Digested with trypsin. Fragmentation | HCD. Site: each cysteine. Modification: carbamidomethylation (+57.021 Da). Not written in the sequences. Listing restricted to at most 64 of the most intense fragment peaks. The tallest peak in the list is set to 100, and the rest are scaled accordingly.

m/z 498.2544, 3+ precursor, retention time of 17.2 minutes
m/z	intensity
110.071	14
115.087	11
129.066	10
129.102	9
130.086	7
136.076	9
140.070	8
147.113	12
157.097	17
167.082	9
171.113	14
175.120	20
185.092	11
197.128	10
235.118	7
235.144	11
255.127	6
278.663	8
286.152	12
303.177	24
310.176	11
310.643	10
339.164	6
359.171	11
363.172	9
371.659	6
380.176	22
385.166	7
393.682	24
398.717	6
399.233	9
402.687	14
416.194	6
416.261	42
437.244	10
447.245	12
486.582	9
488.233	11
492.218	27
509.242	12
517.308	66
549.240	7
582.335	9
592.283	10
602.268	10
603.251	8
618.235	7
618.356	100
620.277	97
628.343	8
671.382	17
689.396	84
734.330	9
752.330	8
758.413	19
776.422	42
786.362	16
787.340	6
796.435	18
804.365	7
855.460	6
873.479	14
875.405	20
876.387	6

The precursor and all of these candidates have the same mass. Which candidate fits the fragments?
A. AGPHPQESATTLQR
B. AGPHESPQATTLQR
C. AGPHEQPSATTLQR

Which one? C, AGPHEQPSATTLQR. Matched b and y ions by option: 13 for A, 12 for B and 18 for C.

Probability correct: 0.99
Peak annotations: 110.071 (Imm-H) | 129.066 (b(2)) | 157.097 (int(PS-CO)) | 167.082 (int(PS-H2O)) | 175.120 (y(1)) | 185.092 (int(PS)) | 235.118 (int(PH)) | 286.152 (y(2)-NH3) | 303.177 (y(2)) | 310.643 (b(6)^2) | 359.171 (b(7)^2) | 363.172 (b(4)) | 393.682 (b(8)-H2O^2) | 399.233 (y(3)-NH3) | 402.687 (b(8)^2) | 416.261 (y(3)) | 437.244 (y(8)^2) | 492.218 (b(5)) | 517.308 (y(4)) | 592.283 (a(6)) | 602.268 (b(6)-H2O) | 603.251 (b(6)-NH3) | 618.356 (y(5)) | 620.277 (b(6)) | 671.382 (y(6)-H2O) | 689.396 (y(6)) | 758.413 (y(7)-H2O) | 776.422 (y(7)) | 786.362 (b(8)-H2O) | 787.340 (b(8)-NH3) | 804.365 (b(8)) | 855.460 (y(8)-H2O) | 873.479 (y(8)) | 875.405 (b(9))